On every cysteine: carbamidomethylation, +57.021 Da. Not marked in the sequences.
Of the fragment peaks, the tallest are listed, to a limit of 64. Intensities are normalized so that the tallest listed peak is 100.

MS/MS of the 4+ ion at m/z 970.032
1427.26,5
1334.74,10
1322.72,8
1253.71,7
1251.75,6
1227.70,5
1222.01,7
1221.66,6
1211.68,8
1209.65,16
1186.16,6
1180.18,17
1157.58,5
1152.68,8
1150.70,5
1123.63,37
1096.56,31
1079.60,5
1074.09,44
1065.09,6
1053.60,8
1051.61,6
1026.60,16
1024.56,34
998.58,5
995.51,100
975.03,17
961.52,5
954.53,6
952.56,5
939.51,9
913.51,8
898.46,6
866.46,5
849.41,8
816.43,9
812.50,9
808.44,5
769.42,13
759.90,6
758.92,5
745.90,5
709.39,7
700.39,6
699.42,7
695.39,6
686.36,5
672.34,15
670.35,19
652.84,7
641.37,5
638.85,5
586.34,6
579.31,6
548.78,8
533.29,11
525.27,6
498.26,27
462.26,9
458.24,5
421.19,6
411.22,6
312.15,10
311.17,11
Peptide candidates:
1) VDPVNFKLLGQCFLVVVATRNPSLLTPEVHASLDK: confident, 99%
Mods: only the fixed ones
Molecular formula: C176H286N46O50S
Theoretical neutral mass: 3876.0972 Da
Matched intensity: 76%
Bond coverage: 24 of 34
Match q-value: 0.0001
Residues whose order the peaks leave open: V1-P3, K7-L8, G10-Q11, T19-N21, P22-S23, S32-K35
What each peak is:
1427.26,5 = unknown
1334.74,10 = b24²⁺
1322.72,8 = y12
1253.71,7 = y23²⁺
1251.75,6 = unknown
1227.70,5 = unknown
1222.01,7 = unknown
1221.66,6 = unknown
1211.68,8 = b11
1209.65,16 = y11
1186.16,6 = b21²⁺
1180.18,17 = y22²⁺
1157.58,5 = unknown
1152.68,8 = unknown
1150.70,5 = unknown
1123.63,37 = y21²⁺
1096.56,31 = y10
1079.60,5 = unknown
1074.09,44 = y20²⁺
1065.09,6 = y20-H2O²⁺
1053.60,8 = unknown
1051.61,6 = unknown
1026.60,16 = b9
1024.56,34 = y19²⁺
998.58,5 = unknown
995.51,100 = y9
975.03,17 = y18²⁺
961.52,5 = unknown
954.53,6 = unknown
952.56,5 = unknown
939.51,9 = y17²⁺
913.51,8 = b8
898.46,6 = y8
866.46,5 = unknown
849.41,8 = unknown
816.43,9 = b14²⁺
812.50,9 = unknown
808.44,5 = unknown
769.42,13 = y7
759.90,6 = unknown
758.92,5 = unknown
745.90,5 = unknown
709.39,7 = unknown
700.39,6 = unknown
699.42,7 = internal-PVNFKL
695.39,6 = unknown
686.36,5 = b12²⁺
672.34,15 = b6
670.35,19 = y6
652.84,7 = unknown
641.37,5 = unknown
638.85,5 = unknown
586.34,6 = internal-PVNFK
579.31,6 = unknown
548.78,8 = y10²⁺
533.29,11 = y5
525.27,6 = b5
498.26,27 = y9²⁺
462.26,9 = y4
458.24,5 = internal-PVNF
421.19,6 = internal-CFL
411.22,6 = b4
312.15,10 = b3
311.17,11 = internal-PVN

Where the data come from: Taxonomy: Taeniopygia guttata. Sample details: run type: fraction series; extract: RIPA buffer protein extract, SDS-PAGE in-gel tryptic digest. Digested with trypsin. Precursors were fragmented using HCD; instrument: Q Exactive.